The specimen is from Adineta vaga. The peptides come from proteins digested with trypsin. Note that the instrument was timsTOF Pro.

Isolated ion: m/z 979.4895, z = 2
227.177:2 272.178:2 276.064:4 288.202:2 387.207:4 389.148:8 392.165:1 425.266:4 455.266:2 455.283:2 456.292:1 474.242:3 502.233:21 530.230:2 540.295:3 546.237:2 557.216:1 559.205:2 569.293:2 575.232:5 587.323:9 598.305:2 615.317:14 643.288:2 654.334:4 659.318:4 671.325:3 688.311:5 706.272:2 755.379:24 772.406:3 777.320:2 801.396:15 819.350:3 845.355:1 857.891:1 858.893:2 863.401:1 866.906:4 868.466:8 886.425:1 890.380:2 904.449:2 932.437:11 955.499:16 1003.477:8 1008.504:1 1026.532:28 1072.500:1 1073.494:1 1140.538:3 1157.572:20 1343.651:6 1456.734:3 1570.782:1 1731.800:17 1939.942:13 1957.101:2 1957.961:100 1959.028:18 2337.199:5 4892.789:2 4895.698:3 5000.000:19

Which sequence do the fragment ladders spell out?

Charge 2+ and m/z 979.4895 put the neutral mass of the precursor at 1956.964 Da.

Starting from water plus a proton (19.018), the y series reads from the C-terminus:
y2 288.202: +269.184 = possibly L/I + R (order not shown)
y3 425.266: +137.064 = H
y4 540.295: +115.029 = D
y5 654.334: +114.039 = N
y6 755.379: +101.045 = T
y7 868.466: +113.087 = L/I
y8 955.499: +87.033 = S
y9 1026.532: +71.033 = A
y10 1157.572: +131.040 = M
y11 1343.651: +186.079 = W
y12 1456.734: +113.083 = L/I
y14 1731.800: +275.066 = possibly C(+57.02) + D (order not shown)
MH+ minus the last y ion: 226.17 = a mass that would fit L/I + L/I

The b series goes from the N-terminus, and its starting value is a proton (1.007):
b2 227.177: +226.170 = a mass that would fit L/I + L/I
b3 387.207: +160.030 = C(+57.02)
b4 502.233: +115.026 = D
b5 615.317: +113.084 = L/I
b6 801.396: +186.079 = W
b7 932.437: +131.041 = M
b8 1003.477: +71.040 = A

Result: {226.170}C[Carbamidomethyl]DLWMASLTNDH{269.184}, incomplete where a mass is shown. Read L as L or I.

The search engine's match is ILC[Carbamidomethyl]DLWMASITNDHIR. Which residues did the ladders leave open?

226.170: IL, 226.168 by calculation
269.184: IR, 269.185 by calculation
The peptide's calculated mass is 1956.955 Da.

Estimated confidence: secure
Ions assigned:
- 288.202: y2
- 425.266: y3
- 540.295: y4
- 654.334: y5
- 755.379: y6
- 868.466: y7
- 955.499: y8
- 1026.532: y9
- 1157.572: y10
- 1343.651: y11
- 1456.734: y12
- 1731.800: y14
- 227.177: b2
- 387.207: b3
- 502.233: b4
- 615.317: b5
- 801.396: b6
- 932.437: b7
- 1003.477: b8
- 1140.538: y10-17
- 857.891: y14-17(2+)
- 1072.500: b9-18
- 474.242: a4
- 587.323: a5
- 904.449: a7
- 1957.961: parent
- 276.064: internal-C[Carbamidomethyl]D
- 389.148: internal-LC[Carbamidomethyl]D
- 546.237: internal-DLWM
- 575.232: internal-C[Carbamidomethyl]DLW
- 1073.494: b9-18+i